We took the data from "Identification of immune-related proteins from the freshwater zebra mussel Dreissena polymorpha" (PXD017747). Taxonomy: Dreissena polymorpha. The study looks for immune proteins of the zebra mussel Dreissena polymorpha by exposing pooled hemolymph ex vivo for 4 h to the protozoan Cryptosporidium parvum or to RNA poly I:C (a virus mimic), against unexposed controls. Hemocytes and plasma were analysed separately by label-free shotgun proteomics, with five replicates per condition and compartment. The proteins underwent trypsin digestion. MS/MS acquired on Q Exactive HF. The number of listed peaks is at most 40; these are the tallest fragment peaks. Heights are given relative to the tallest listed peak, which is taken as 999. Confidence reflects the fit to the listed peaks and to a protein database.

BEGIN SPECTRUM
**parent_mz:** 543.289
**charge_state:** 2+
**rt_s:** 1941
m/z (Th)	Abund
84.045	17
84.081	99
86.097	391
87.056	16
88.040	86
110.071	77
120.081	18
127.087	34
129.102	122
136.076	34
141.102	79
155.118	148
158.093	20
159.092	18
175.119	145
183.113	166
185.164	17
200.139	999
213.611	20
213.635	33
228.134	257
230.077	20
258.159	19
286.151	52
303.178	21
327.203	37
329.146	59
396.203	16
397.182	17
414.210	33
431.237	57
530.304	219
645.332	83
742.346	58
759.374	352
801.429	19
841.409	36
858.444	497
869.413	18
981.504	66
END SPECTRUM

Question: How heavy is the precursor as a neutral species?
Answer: Take the m/z, subtract 1.00728, multiply what remains by 2, and you get 1084.563 Da.

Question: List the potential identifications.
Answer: NIVNDVQQR, probability 0.99

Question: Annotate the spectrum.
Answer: 84.05 -> imm. Q-NH3 | 86.10 -> imm. L/I | 87.06 -> a(1) | 88.04 -> imm. D | 158.09 -> y(1)-NH3 | 175.12 -> y(1) | 200.14 -> a(2) | 228.13 -> b(2) | 230.08 -> ND internal | 286.15 -> y(2)-NH3 | 303.18 -> y(2) | 327.20 -> b(3) | 329.15 -> VND internal | 414.21 -> y(3)-NH3 | 431.24 -> y(3) | 530.30 -> y(4) | 645.33 -> y(5) | 742.35 -> y(6)-NH3 | 759.37 -> y(6) | 841.41 -> y(7)-NH3 | 858.44 -> y(7)

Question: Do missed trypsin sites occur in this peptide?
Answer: Missed sites: 0.

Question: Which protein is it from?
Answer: Uncharacterized protein (DPMN_038744, A0A9D4MES8), residues 179 to 187 (shared; other genes: 1).